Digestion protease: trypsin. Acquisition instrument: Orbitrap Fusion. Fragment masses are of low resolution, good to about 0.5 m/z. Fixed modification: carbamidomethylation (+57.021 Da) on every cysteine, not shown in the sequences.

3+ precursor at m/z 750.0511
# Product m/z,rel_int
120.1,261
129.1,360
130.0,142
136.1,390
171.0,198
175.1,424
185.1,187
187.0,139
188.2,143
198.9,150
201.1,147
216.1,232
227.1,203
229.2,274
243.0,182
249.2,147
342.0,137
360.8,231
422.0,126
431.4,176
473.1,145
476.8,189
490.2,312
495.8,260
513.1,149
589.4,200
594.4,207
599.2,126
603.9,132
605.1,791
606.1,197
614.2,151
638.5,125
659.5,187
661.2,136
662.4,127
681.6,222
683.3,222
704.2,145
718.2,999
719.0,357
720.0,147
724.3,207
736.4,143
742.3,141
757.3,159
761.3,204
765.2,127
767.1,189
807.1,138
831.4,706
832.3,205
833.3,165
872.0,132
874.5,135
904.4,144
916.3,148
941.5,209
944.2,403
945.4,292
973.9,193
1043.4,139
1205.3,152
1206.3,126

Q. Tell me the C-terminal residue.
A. The residue is arginine (R).

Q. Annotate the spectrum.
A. y1 175.1, y4 490.2, y5 605.1, y6 718.2, y7 831.4, y9 1043.4, b2 216.1, b7 761.3, b11 1205.3, b2-17 198.9, b11-18^2 594.4, y8 or b17^2 944.2, imm. F 120.1, y5 iso1 606.1, y6 iso1 719.0, y7 iso1 832.3, b11 iso1 1206.3

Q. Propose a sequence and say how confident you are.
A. NTPSFTLDSIEVLILDEADR
Conf.: 99%
Other contenders: none in contention

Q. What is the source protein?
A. RNA helicase (Rs1, Q7JQN4, Drosophila melanogaster), residues 296 to 315.

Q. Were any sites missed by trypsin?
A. Zero.

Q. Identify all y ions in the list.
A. y1, y4, y5, y6, y7 and y9.

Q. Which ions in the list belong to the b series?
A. b2, b7 and b11.